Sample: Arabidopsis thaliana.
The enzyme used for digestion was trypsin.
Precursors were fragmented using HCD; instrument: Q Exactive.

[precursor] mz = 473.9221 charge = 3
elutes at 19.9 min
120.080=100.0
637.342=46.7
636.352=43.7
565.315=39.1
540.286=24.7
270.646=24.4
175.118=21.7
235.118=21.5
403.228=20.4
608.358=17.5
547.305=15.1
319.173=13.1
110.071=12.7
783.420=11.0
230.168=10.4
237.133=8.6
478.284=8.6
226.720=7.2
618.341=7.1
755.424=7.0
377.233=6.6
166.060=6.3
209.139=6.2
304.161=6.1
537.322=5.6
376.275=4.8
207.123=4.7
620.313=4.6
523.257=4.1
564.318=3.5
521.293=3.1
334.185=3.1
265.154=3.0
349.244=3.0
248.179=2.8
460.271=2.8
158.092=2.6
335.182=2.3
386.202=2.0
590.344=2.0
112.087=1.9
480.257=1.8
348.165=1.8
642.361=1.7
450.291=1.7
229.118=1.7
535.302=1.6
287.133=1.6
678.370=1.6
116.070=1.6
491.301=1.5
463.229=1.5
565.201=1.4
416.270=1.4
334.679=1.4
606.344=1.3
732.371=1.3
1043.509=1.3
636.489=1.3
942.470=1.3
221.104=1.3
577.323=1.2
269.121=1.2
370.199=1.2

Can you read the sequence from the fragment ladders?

The neutral mass calculated from the precursor m/z 473.9221 and charge 3+ is 1418.744 Da.

y series read C-terminus first; origin at water plus a proton (19.018):
y1 175.118: +156.100 = R
y2 304.161: +129.043 = E
y3 403.228: +99.067 = V
y4 540.286: +137.058 = H
y5 637.342: +97.056 = P
y? 942.470: +305.128 = an open gap
Last y ion to whole peptide (MH+): 477.28 = maybe F + T, after taking off the terminal +229.16; order not shown

The b series goes from the N-terminus, and its starting value is a proton (1.007):
b1 377.233: +376.226 = F with the terminal +229.16
b2 478.284: +101.051 = T
b3 565.315: +87.031 = S
b4 636.352: +71.037 = A
b5 783.420: +147.068 = F

Match = [TMT6plex]-FTSAFPHVER, mass (calc.) = 1418.751 Da.

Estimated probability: 99%
Interpreted peaks: {"110.071": "immonium H", "112.087": "immonium R-NH3", "120.080": "immonium F", "158.092": "y1-NH3", "175.118": "y1", "207.123": "int PH-CO", "209.139": "int HV-CO", "229.118": "int VE", "230.168": "whole tag", "235.118": "int PH", "237.133": "int HV", "270.646": "y4²⁺", "287.133": "y2-NH3", "304.161": "y2", "319.173": "y5²⁺", "334.185": "int PHV", "349.244": "a1", "377.233": "b1", "386.202": "y3-NH3", "403.228": "y3", "450.291": "a2", "460.271": "b2-H2O", "463.229": "y8-NH3²⁺", "478.284": "b2", "523.257": "y4-NH3", "537.322": "a3", "540.286": "y4", "547.305": "b3-H2O", "565.315": "b3", "608.358": "a4", "618.341": "b4-H2O", "620.313": "y5-NH3", "636.352": "b4", "637.342": "y5", "755.424": "a5", "783.420": "b5", "942.470": "y8"}